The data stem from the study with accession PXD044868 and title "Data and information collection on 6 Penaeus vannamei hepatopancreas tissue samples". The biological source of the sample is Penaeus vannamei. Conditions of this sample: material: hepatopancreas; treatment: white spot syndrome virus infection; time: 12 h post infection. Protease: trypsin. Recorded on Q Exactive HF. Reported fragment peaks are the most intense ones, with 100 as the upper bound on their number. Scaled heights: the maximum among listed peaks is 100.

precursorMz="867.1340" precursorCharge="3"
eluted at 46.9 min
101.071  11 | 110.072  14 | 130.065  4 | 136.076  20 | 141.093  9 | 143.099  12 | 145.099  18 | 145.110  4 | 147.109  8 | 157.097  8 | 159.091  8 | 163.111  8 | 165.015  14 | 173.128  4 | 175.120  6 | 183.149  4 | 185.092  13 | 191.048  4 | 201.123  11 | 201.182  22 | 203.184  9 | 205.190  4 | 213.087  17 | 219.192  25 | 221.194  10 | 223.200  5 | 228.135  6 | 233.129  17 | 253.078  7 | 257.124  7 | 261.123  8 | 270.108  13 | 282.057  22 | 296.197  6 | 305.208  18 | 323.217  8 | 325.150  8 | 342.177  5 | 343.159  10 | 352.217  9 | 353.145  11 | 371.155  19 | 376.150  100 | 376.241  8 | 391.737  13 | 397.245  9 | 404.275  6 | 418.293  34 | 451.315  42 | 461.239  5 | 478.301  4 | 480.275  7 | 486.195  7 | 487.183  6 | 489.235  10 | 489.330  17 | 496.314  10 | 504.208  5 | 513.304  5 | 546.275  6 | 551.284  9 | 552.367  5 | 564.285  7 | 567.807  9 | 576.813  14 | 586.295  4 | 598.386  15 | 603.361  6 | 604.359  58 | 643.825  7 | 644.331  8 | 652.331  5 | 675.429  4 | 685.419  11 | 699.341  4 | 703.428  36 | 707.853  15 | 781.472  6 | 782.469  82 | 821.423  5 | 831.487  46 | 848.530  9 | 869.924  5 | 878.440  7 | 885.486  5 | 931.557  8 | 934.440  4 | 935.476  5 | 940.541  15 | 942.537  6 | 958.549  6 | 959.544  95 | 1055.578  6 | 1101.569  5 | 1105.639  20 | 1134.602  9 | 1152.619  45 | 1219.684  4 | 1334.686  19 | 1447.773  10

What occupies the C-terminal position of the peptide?
The residue is lysine (K).

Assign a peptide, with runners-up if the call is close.
[iTRAQ8plex]-LADVQQPYDLPDGTPSFK[iTRAQ8plex]
Reliability: very high

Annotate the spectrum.
451.315,y(1)
598.386,y(2)
685.419,y(3)
782.469,y(4)
391.737,y(4)^2
940.541,y(6)
1152.619,y(8)
576.813,y(8)^2
418.293,b(1)
489.330,b(2)
604.359,b(3)
703.428,b(4)
831.487,b(5)
959.544,b(6)
1334.686,b(9)
1447.773,b(10)
1134.602,y(8)-H2O
567.807,y(8)-H2O^2
675.429,a(4)
157.097,int PS-CO
185.092,int PS
213.087,int PD
228.135,int VQ
233.129,int PY-CO
257.124,int QQ
261.123,int PY
270.108,int PDG
343.159,int DVQ
371.155,int PDGT
376.150,int PYD
489.235,int PYDL
504.208,int QPYD
101.071,imm. Q
136.076,imm. Y

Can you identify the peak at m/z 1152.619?
The ion at m/z 1152.619 is y(8), corresponding to the last 8 residues (PDGTPSFK), charge 1+.

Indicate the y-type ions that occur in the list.
y1, y2, y3, y4, y6 and y8.

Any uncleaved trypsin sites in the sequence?
Missed sites: 0.